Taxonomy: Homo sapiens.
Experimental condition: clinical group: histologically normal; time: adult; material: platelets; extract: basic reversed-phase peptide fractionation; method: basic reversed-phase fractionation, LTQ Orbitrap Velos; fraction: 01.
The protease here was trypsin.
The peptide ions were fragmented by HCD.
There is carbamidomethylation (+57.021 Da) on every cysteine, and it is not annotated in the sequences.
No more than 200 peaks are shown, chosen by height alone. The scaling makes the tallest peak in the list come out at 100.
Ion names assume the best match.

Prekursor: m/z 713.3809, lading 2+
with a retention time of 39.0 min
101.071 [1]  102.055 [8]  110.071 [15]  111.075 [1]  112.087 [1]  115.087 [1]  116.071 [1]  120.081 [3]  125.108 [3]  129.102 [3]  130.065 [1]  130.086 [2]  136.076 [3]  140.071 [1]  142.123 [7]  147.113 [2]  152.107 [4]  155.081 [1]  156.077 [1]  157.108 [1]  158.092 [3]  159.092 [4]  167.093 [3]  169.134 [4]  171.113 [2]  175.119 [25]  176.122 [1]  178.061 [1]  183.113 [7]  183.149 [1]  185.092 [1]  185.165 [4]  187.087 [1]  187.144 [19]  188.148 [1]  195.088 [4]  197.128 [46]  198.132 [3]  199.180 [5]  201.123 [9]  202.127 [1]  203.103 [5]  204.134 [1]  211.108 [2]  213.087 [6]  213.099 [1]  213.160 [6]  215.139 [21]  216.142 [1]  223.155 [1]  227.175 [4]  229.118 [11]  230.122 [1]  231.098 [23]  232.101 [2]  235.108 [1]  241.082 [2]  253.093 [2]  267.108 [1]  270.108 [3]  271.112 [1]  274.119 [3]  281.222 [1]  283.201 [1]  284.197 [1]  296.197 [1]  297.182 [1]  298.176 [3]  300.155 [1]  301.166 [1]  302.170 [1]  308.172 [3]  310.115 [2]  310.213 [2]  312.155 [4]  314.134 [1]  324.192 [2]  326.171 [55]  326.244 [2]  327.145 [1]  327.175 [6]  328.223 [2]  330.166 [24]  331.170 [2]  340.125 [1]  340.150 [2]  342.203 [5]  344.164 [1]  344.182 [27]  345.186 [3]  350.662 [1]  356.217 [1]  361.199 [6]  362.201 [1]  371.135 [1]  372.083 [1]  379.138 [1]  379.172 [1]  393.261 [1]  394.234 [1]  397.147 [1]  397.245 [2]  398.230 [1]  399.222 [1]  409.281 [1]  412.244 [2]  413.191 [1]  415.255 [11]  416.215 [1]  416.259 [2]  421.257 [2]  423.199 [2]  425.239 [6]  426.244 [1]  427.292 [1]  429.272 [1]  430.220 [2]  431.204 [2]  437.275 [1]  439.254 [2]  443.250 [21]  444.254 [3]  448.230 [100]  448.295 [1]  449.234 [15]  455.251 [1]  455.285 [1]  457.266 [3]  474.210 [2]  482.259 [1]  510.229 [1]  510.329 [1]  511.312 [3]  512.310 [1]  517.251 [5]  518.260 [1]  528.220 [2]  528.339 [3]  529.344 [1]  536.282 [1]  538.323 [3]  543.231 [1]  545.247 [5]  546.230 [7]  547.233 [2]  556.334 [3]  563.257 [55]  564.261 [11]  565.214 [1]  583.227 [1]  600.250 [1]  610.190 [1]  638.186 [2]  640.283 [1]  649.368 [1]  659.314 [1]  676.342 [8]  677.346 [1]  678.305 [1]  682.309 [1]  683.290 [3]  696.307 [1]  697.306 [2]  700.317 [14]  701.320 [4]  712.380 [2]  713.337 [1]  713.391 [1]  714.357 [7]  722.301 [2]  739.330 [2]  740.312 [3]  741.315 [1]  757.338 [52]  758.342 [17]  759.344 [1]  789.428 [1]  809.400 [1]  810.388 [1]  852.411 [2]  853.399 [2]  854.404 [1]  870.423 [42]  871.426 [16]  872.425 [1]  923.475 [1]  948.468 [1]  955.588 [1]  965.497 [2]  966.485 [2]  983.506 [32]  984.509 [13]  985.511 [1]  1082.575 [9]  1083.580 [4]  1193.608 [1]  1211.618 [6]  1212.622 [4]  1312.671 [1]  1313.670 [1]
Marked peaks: 102.055 = Imm-E; 110.071 = Imm-H; 111.075 = Imm-H 13C; 112.087 = Imm-R-NH3; 157.108 = y1-H2O; 158.092 = y1-NH3; 159.092 = Imm-W; 167.093 = int GH-CO; 171.113 = int LG; 175.119 = y1; 176.122 = y1 13C; 185.165 = int VL-CO; 187.144 = a2; 188.148 = a2 13C; 195.088 = int GH; 197.128 = b2-H2O; 198.132 = b2-H2O 13C; 199.180 = int LL-CO; 201.123 = int EV-CO; 202.127 = int EV-CO 13C; 203.103 = int TE-CO; 211.108 = int EV-H2O; 213.087 = int TE-H2O; 213.160 = int VL; 215.139 = b2; 216.142 = b2 13C; 227.175 = int LL; 229.118 = int EV; 230.122 = int EV 13C; 231.098 = int TE; 232.101 = int TE 13C; 253.093 = int HN[+0.9840]; 274.119 = int SW; 284.197 = int LLG; 308.172 = int LGH; 310.115 = int GHN[+0.9840]; 312.155 = int TEV-H2O; 324.192 = int EVL-H2O; 326.171 = b3-H2O; 326.244 = int VLL; 327.175 = b3-H2O 13C; 330.166 = int TEV; 331.170 = int TEV 13C; 340.125 = int HN[+0.9840]S; 342.203 = int EVL; 344.182 = b3; 345.186 = b3 13C; 361.199 = y2; 362.201 = y2 13C; 379.172 = y6++; 397.147 = int GHN[+0.9840]S; 415.255 = a4; 416.259 = a4 13C; 421.257 = int LLGH; 423.199 = int LGHN[+0.9840]; 425.239 = b4-H2O; 426.244 = b4-H2O 13C; 430.220 = y3-H2O; 431.204 = y3-NH3; 443.250 = b4; 444.254 = b4 13C; 448.230 = y3; 449.234 = y3 13C; 455.285 = int EVLL; 528.339 = a5; 529.344 = a5 13C; 538.323 = b5-H2O; 545.247 = y4-H2O; 546.230 = y4-NH3; 547.233 = y4-NH3 13C; 556.334 = b5; 563.257 = y4; 564.261 = y4 13C; 682.309 = y5-H2O; 683.290 = y5-NH3; 700.317 = y5; 701.320 = y5 13C; 739.330 = y6-H2O; 740.312 = y6-NH3; 741.315 = y6-NH3 13C; 757.338 = y6; 758.342 = y6 13C; 759.344 = y6 13C2; 852.411 = y7-H2O; 853.399 = y7-NH3; 854.404 = y7-NH3 13C; 870.423 = y7; 871.426 = y7 13C; 872.425 = y7 13C2; 965.497 = y8-H2O; 966.485 = y8-NH3; 983.506 = y8; 984.509 = y8 13C; 985.511 = y8 13C2; 1082.575 = y9; 1083.580 = y9 13C; 1193.608 = y10-H2O; 1211.618 = y10; 1212.622 = y10 13C; 1312.671 = y11; 1313.670 = y11 13C
Likeliest peptide: LTEVLLGHN[+0.9840]SWR
Conf.: 99%
PTMs: deamidation on N9
Mass error: +4.2 ppm
Explained intensity: 85%
Protein match: Platelet glycoprotein V (GP5, P40197)
Residues: 413-424
Taxon: Homo sapiens
Observed mass: 1424.747 Da
Order taken from the database: none